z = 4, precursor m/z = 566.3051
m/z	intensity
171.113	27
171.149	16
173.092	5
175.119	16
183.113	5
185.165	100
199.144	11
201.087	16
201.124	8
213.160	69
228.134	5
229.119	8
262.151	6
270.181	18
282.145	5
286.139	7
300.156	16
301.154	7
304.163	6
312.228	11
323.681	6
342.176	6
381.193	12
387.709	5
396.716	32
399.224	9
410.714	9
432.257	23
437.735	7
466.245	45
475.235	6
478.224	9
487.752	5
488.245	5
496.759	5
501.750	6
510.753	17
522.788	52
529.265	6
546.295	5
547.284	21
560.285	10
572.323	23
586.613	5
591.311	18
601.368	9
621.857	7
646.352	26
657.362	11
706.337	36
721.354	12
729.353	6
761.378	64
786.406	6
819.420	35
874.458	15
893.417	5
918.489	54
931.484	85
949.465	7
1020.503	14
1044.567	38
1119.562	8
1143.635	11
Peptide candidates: no confident match
Precursor neutral mass: 2261.191 Da

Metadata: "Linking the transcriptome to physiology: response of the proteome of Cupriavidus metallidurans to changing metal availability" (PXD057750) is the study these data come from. Origin (species): Cupriavidus metallidurans CH34. Sample details: medium: Tris-buffered mineral salt medium with sodium gluconate. Digestion of the proteins employed trypsin. Mass spectrometer Orbitrap Exploris 480, fragmentation HCD.